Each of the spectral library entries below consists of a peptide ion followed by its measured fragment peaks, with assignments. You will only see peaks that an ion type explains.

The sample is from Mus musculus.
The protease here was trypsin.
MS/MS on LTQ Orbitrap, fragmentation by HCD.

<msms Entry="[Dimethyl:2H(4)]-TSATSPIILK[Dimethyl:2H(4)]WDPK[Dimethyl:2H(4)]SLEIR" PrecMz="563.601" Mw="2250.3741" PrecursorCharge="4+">
<m_z>158.092 175.119 193.149 221.144 258.212 271.177 288.203 292.181 324.228 375.219 389.262 393.229 428.782 437.787 458.326 480.263 530.328 538.862 575.349 587.371 597.466 617.362 680.411 689.418 700.457 777.515 874.569</m_z>
<RelativeIntensity>0.017 0.078 0.023 0.032 0.018 0.016 0.206 0.023 0.011 0.010 0.044 0.023 0.035 1.000 0.020 0.014 0.016 0.011 0.033 0.171 0.013 0.114 0.041 0.083 0.025 0.031 0.021</RelativeIntensity>
<ann>"y1-17" "y1" "a2" "b2" "internal PK[Dimethyl:2H(4)]" "y2-17" "y2" "b3" "internal PII" "b4-18" "y6^2" "b4" "y7-18^2" "y7^2" "internal PK[Dimethyl:2H(4)]SL" "b5" "y4" "b10^2" "internal LK[Dimethyl:2H(4)]WD" "internal PK[Dimethyl:2H(4)]SLE" "internal PIILK[Dimethyl:2H(4)]" "y5" "b12-18^2" "b12^2" "internal PK[Dimethyl:2H(4)]SLEI" "y6" "y7"</ann>
</msms>
Posterior probability: 0.90

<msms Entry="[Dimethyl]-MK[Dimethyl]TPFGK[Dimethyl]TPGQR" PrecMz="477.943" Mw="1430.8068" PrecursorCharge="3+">
<m_z>132.084 158.092 175.119 214.155 230.187 258.181 283.141 360.200 386.229 437.765 440.224 457.252 459.760 471.939 499.280 508.288 549.809 558.300 558.812 559.317 627.870 636.875 714.423 718.398 771.446 918.516 997.559 998.544 1015.569 1116.616</m_z>
<RelativeIntensity>1.000 0.021 0.132 0.056 0.026 0.068 0.023 0.029 0.028 0.078 0.052 0.274 0.040 0.066 0.042 0.291 0.034 0.102 0.116 0.127 0.193 0.469 0.029 0.021 0.110 0.069 0.033 0.046 0.375 0.059</RelativeIntensity>
<ann>"a1" "y1-17" "y1" "internal GK[Dimethyl]" "internal K[Dimethyl]T-28" "internal K[Dimethyl]T" "internal PGQ" "y3" "y7^2" "b7^2" "y4-17" "y4" "y8^2" "p-18^3" "y9-18^2" "y9^2" "y10-18^2" "y5" "y10^2" "y10^2+i" "y11-18^2" "y11^2" "y6" "b6" "y7" "y8" "y9-18" "y9-17" "y9" "y10"</ann>
</msms>
Posterior probability: 0.90

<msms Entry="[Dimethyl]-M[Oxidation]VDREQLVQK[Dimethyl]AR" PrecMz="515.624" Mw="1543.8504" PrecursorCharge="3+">
<m_z>157.109 175.119 246.156 265.673 315.209 385.903 402.284 435.783 494.292 500.305 513.316 530.341 569.838 578.352 627.354 629.410 635.866 676.394 676.887 685.400 739.373 742.493 870.549 999.588</m_z>
<RelativeIntensity>0.039 0.225 0.037 0.031 0.050 0.088 0.053 0.049 0.863 0.062 0.064 0.231 0.088 0.172 0.123 0.145 0.126 0.081 0.285 1.000 0.043 0.049 0.034 0.029</RelativeIntensity>
<ann>"y1-18" "y1" "y2" "y4^2" "y5^2" "y9^3" "y3" "y7^2" "p-64^3" "y8^2" "y4-17" "y4" "y9-17^2" "y9^2" "y10-17^2" "y5" "y10^2" "y11-18^2" "y11-17^2" "y11^2" "b6-64" "y6" "y7" "y8"</ann>
</msms>
Posterior probability: 0.90

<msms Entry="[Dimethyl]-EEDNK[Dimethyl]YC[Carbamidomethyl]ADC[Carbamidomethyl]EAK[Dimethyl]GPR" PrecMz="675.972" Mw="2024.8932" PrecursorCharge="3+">
<m_z>130.086 175.119 278.683 423.218 515.246 542.258 556.359 755.862 812.881 845.432 870.378 925.917 926.404 934.920 1031.492 1191.537 1354.615</m_z>
<RelativeIntensity>1.000 0.180 0.349 0.336 0.084 0.238 0.105 0.085 0.320 0.158 0.106 0.114 0.167 0.552 0.091 0.136 0.078</RelativeIntensity>
<ann>"a1" "y1" "y5^2" "y7^2" "internal EDNK[Dimethyl]" "y13^3" "y5" "y12^2" "y13^2" "y7" "y14^2" "y15-18^2" "b15^2" "y15^2" "y9" "y10" "y11"</ann>
</msms>
Posterior probability: 0.90

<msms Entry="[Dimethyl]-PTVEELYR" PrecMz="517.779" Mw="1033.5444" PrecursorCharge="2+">
<m_z>136.076 158.093 173.127 175.119 199.145 201.123 209.127 215.139 227.139 229.118 243.134 259.091 321.156 330.165 338.182 358.160 372.174 434.240 451.268 455.252 459.207 508.773 580.308 584.293 697.374 709.350 891.455 909.468</m_z>
<RelativeIntensity>0.063 0.061 0.017 0.297 0.122 0.026 0.014 0.027 0.064 0.019 0.024 0.029 0.072 0.017 0.020 0.022 0.020 0.026 0.072 0.035 0.048 0.016 0.092 0.090 0.043 0.058 0.036 1.000</RelativeIntensity>
<ann>"Imm-Y" "y1-17" "internal TV-28" "y1" "a2" "internal TV" "b2-18" "internal EL-28" "b2" "internal VE" "internal EL" "internal EE" "y2-17" "internal TVE" "y2" "internal VEE" "internal EEL" "y3-17" "y3" "b4" "internal TVEE" "p-18^2" "y4" "b5" "b6" "y5" "y7-18" "y7"</ann>
</msms>
Posterior probability: 0.90

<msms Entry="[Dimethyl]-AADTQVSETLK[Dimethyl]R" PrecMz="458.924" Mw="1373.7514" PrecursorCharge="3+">
<m_z>143.117 158.091 175.119 187.071 217.080 230.113 270.109 286.138 288.119 331.243 387.189 430.764 444.328 485.784 486.278 515.246 528.351 545.314 545.380 594.321 602.836 638.347 674.419 743.436 744.435 761.451 843.496 860.521 971.552 988.578 1089.635</m_z>
<RelativeIntensity>0.079 0.114 0.646 0.121 0.062 0.225 0.098 0.072 0.101 0.072 0.079 0.069 0.077 0.057 0.193 0.150 0.063 0.207 0.179 0.082 0.094 0.316 0.163 0.095 0.194 1.000 0.094 0.511 0.148 0.131 0.058</RelativeIntensity>
<ann>"a2" "y1-17" "y1" "internal AD" "internal DT" "internal TQ" "internal ADT-18" "b3" "internal ADT" "y2" "b4" "y7^2" "y3" "y8-18^2" "y8-17^2" "b5" "y4-17" "y9^2" "y4" "y10-17^2" "y10^2" "y11^2" "y5" "y6-18" "y6-17" "y6" "y7-17" "y7" "y8-17" "y8" "y9"</ann>
</msms>
Posterior probability: 0.90